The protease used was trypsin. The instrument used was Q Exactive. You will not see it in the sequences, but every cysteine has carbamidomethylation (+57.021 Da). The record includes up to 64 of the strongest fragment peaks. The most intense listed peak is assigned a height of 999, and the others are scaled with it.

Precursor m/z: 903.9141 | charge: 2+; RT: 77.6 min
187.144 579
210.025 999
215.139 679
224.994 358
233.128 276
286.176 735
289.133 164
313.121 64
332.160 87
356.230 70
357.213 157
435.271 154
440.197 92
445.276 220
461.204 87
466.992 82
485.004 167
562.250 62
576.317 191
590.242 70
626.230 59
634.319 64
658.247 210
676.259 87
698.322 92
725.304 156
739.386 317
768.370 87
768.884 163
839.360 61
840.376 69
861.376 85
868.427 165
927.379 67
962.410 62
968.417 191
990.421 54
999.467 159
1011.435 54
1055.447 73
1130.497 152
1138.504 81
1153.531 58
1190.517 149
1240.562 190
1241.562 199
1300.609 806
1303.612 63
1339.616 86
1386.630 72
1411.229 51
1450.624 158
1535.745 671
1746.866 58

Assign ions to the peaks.
313.121 -> y2, 698.322 -> y5, 861.376 -> y6, 990.421 -> y7, 1190.517 -> y9, 1450.624 -> y11, 215.139 -> b2, 286.176 -> b3, 357.213 -> b4, 634.319 -> y5-CH4SO, 1386.630 -> y11-CH4SO, 187.144 -> a2, 332.160 -> int APY, 461.204 -> int PYAE, 590.242 -> int PYAEE

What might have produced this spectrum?
TLAAPYAEEYKEQM[Oxidation]F
Match confidence: almost certain, 99%
Other possibilities: none close

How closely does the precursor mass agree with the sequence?
A theoretical m/z of 903.9164 puts the error at -2.5 ppm.

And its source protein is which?
Apolipoprotein A-I (apoa1, P27007), residues 202 to 216; the same sequence is also encoded elsewhere (other genes: 2).